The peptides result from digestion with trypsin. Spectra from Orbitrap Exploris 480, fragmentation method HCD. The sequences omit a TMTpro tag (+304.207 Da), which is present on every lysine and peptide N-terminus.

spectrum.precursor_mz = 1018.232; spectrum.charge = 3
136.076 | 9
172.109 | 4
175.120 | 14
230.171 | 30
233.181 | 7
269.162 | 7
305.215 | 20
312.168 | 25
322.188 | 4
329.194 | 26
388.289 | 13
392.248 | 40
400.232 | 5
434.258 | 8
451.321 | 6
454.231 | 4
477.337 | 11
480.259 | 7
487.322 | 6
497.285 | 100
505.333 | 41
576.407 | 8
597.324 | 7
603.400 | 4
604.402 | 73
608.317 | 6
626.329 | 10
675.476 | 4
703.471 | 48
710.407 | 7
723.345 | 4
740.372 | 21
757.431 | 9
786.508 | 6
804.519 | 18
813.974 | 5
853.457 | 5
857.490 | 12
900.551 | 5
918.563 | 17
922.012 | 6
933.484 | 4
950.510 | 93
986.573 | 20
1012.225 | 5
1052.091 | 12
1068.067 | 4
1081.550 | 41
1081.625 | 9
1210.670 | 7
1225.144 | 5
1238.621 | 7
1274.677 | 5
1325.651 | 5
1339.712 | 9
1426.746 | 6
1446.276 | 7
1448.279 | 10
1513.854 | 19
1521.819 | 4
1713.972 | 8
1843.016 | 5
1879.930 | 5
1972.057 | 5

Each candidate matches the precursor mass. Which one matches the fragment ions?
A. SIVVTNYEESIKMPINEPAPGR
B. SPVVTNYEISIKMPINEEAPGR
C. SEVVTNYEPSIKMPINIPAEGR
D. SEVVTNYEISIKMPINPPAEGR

Answer A: SIVVTNYEESIKMPINEPAPGR.

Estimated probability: 99%
Fragment matches: [(175.120, "y1"), (329.194, "y3"), (400.232, "y4"), (497.285, "y5"), (626.329, "y6"), (740.372, "y7"), (853.457, "y8"), (950.510, "y9"), (1081.550, "y10"), (1513.854, "y11"), (757.431, "y11 2+"), (813.974, "y12 2+"), (1713.972, "y13"), (857.490, "y13 2+"), (1843.016, "y14"), (922.012, "y14 2+"), (1972.057, "y15"), (1068.067, "y16 2+"), (1225.144, "y19 2+"), (1274.677, "y20 2+"), (392.248, "b1"), (505.333, "b2"), (604.402, "b3"), (703.471, "b4"), (804.519, "b5"), (918.563, "b6"), (1081.625, "b7"), (1210.670, "b8"), (1339.712, "b9"), (1426.746, "b10"), (986.573, "b12 2+"), (1052.091, "b13 2+"), (312.168, "y3-NH3"), (480.259, "y5-NH3"), (608.317, "y6-H2O"), (723.345, "y7-NH3"), (933.484, "y9-NH3"), (487.322, "b2-H2O"), (786.508, "b5-H2O"), (900.551, "b6-H2O"), (1521.819, "b11-H2O"), (477.337, "a2"), (576.407, "a3"), (675.476, "a4"), (1012.225, "prec-H2O 3+"), (454.231, "PINE internal"), (136.076, "Y immonium"), (305.215, "cleaved tag")]